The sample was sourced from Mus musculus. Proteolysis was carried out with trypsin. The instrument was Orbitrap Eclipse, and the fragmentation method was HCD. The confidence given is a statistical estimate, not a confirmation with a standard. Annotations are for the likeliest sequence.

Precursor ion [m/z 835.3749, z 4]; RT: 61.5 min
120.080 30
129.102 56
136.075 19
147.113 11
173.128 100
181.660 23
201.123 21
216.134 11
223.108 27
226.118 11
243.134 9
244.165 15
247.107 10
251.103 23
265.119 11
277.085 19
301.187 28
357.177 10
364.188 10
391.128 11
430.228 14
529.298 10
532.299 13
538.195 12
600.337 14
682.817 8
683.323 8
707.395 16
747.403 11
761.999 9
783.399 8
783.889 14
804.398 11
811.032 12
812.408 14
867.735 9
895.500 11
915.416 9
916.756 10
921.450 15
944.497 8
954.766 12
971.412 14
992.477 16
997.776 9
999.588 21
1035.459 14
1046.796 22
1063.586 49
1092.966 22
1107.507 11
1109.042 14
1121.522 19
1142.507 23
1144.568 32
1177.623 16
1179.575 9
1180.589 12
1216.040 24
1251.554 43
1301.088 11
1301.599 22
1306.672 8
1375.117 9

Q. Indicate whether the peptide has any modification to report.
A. Affirmative: oxidation on M3, carbamidomethylation on C13, carbamidomethylation on C14 and propionamide on C22.

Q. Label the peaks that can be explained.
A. 147.113 [y1 +K], 244.165 [y2 +P], 301.187 [y3 +G], 430.228 [y4 +E], 529.298 [y5 +V], 600.337 [y6 +A], 747.403 [y7 +F], 921.450 [y8 +C[Propionamide]], 992.477 [y9 +A], 1121.522 [y10 +E], 682.817 [y12 2+ +DK], 971.412 [y17 2+], 1035.459 [y18 2+ +K], 1092.966 [y19 2+ +D], 1142.507 [y20 2+ +V], 761.999 [y20 3+], 1216.040 [y21 2+ +F], 811.032 [y21 3+], 1251.554 [y22 2+ +A], 1301.088 [y23 2+ +V], 867.735 [y23 3+], 916.756 [y24 3+ +F], 954.766 [y25 3+ +N], 997.776 [y26 3+ +E], 1046.796 [y27 3+ +M[Oxidation]], 201.123 [b2 +TV], 129.102 [y1-H2O], 173.128 [a2], 277.085 [M[Oxidation]E internal], 357.177 [AVEG internal], 391.128 [M[Oxidation]EN internal], 538.195 [M[Oxidation]ENF internal], 120.080 [imm. F], 683.323 [y12 2+ M+1], 1301.599 [y23 2+ M+1]

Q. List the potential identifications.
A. TVM[Oxidation]ENFVAFVDKC[Carbamidomethyl]C[Carbamidomethyl]AADDKEAC[Propionamide]FAVEGPK [highly likely, 90%]

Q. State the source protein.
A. Albumin (ALB, P02769, Bos taurus), residues 569 to 597.

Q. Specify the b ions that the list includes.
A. b2.

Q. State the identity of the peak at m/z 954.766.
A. The annotation at m/z 954.766 is y25 3+, which stands for the last 25 residues (NFVAFVDKCCAADDKEACFAVEGPK), charge 3+.